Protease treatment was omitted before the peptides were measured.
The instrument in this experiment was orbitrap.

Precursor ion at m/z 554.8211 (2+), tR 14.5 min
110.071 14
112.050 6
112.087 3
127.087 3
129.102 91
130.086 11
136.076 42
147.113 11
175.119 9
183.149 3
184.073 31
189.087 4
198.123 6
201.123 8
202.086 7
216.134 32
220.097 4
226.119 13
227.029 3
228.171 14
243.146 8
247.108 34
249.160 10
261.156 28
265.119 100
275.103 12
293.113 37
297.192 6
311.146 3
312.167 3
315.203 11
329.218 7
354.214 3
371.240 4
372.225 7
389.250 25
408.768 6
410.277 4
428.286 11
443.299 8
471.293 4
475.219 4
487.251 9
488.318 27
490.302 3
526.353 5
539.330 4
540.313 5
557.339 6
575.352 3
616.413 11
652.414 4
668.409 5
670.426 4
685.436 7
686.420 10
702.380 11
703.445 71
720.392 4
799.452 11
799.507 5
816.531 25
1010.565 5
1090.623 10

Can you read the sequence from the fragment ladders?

For precursor m/z 554.8211 and charge 2+: neutral mass 1107.628 Da.

y series, reading in from the C-terminus, initial value water plus a proton (19.018):
y1 147.113: +128.095 = K
y2 261.156: +114.043 = N
y3 389.250: +128.094 = K
y4 488.318: +99.068 = V
y5 616.413: +128.095 = K
y6 703.445: +87.032 = S
y7 816.531: +113.086 = L/I
The gap from the last y ion to the whole peptide (MH+) is 292.10, which corresponds to a mass that would fit E + Y

b series, reading in from the N-terminus, initial value a proton (1.007):
b2 293.113: +292.106 = a mass that would fit E + Y
b? 720.392: +427.279 = an open gap
From the final b ion to the whole peptide (MH+ minus water): 370.23 = an open gap

These singly charged ions give only part of the sequence: [292.106 Da]LSKVKNK. I and L are not distinguished.

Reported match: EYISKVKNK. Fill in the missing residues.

Gap 292.106 -> EY (292.106)
Total: 1107.629 Da calculated, 1107.628 Da from the precursor.

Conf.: secure
Peak identities: y(1)-H2O at 129.102, y(1)-NH3 at 130.086, imm. Y at 136.076, y(1) at 147.113, int. SK-H2O at 198.123, int. IS at 201.123, int. SK at 216.134, int. KV at 228.171, y(2)-H2O at 243.146, y(2) at 261.156, a(2) at 265.119, b(2)-H2O at 275.103, b(2) at 293.113, int. SKV-H2O at 297.192, int. SKV at 315.203, int. ISK at 329.218, y(3)-H2O at 371.240, y(3)-NH3 at 372.225, y(3) at 389.250, y(7)²⁺ at 408.768, int. ISKV at 428.286, int. SKVK at 443.299, y(4)-NH3 at 471.293, b(4)-H2O at 475.219, y(4) at 488.318, y(8)²⁺ at 490.302, y(5) at 616.413, y(6)-H2O at 685.436, y(6)-NH3 at 686.420, b(6)-H2O at 702.380, y(6) at 703.445, b(6) at 720.392, y(7)-NH3 at 799.507, y(7) at 816.531